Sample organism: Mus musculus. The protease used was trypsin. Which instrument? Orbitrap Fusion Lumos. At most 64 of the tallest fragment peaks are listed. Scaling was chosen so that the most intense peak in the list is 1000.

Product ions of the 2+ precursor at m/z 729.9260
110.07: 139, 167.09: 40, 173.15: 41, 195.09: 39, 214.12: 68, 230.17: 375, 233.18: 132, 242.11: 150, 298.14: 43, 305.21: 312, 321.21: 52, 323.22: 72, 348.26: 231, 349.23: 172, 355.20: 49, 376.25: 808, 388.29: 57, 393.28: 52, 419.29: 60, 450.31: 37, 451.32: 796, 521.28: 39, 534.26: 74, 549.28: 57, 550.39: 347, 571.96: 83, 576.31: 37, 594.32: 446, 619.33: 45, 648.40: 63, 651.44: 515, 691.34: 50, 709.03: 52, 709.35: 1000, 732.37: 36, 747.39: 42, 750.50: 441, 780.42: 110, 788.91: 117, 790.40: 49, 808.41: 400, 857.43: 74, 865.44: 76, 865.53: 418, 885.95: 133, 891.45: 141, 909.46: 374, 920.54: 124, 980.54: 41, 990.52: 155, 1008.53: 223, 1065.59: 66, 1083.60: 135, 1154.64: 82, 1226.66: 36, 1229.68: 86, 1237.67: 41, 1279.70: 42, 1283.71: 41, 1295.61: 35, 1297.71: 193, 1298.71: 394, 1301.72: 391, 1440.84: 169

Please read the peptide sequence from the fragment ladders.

The precursor m/z of 729.9260 at charge 2+ translates to a neutral mass of 1457.837 Da.

y ions: C-terminus first, starting mass water plus a proton (19.018):
y1 451.32: +432.30 = K(+304.21)
y2 550.39: +99.07 = V
y3 651.44: +101.05 = T
y4 750.50: +99.06 = V
y5 865.53: +115.03 = D
y(n) 1083.60: +218.07 = a gap, perhaps A + M(+15.99), or M + S
Beyond the last y ion, up to the whole peptide (MH+): 375.24 = A with the terminal +304.21

b series, N-terminal end first, starting from the mass of a proton (1.007):
b1 376.25: +375.24 = A with the terminal +304.21
b(n) 594.32: +218.07 = a gap, perhaps A + M(+15.99), or M + S
b(n) 709.35: +115.03 = D
b(n) 808.41: +99.06 = V
b(n) 909.46: +101.05 = T
b(n) 1008.53: +99.07 = V
Remainder from the last b ion to MH+ minus water: 432.30 = K(+304.21)

What the steps support is [+304.2071]-A(218.07 Da)DVTVK[+304.2071]; they leave the rest open.

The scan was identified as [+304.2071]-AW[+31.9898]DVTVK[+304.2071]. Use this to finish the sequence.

218.07: W[+31.9898], 218.069 by calculation
Its calculated mass is 1457.838 Da, and the precursor gives 1457.837.

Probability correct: 90%
Annotated peaks: tag ion at 305.21 | a1 at 348.26 | b1 at 376.25 | y1 at 451.32 | y2 at 550.39 | b2-H2O at 576.31 | b2 at 594.32 | y3 at 651.44 | b3-H2O at 691.34 | b3 at 709.35 | y4 at 750.50 | a4 at 780.42 | b4-H2O at 790.40 | b4 at 808.41 | y5 at 865.53 | b5-H2O at 891.45 | b5 at 909.46 | a6 at 980.54 | b6-H2O at 990.52 | b6 at 1008.53 | y6-H2O at 1065.59 | y6 at 1083.60